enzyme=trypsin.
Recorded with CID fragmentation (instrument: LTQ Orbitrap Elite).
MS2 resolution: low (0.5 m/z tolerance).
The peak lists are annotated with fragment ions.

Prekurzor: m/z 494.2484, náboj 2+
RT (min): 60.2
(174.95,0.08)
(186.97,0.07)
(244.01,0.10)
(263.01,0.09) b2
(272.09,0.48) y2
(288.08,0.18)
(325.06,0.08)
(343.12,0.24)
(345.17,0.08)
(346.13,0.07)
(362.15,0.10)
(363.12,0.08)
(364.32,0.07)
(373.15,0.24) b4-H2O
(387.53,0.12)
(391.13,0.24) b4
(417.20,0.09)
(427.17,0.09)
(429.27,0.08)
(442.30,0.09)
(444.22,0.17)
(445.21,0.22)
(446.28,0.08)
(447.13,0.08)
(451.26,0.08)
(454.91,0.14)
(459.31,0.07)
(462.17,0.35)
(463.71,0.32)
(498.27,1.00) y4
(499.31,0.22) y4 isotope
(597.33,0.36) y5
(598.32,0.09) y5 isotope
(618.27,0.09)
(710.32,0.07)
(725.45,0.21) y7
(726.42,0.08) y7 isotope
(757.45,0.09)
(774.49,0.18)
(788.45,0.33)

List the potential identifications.
FDGAVPEPR [0.99]

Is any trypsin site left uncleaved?
There are none.

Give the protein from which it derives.
Sulfurtransferase (CFC21_076017, A0A9R1HR74, Triticum aestivum), residues 322 to 330 (shared; other genes: 3).

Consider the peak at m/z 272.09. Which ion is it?
The peak at m/z 272.09 is the ion y2, which here means the last 2 residues (PR), charge 1+.

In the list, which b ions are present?
b2 and b4.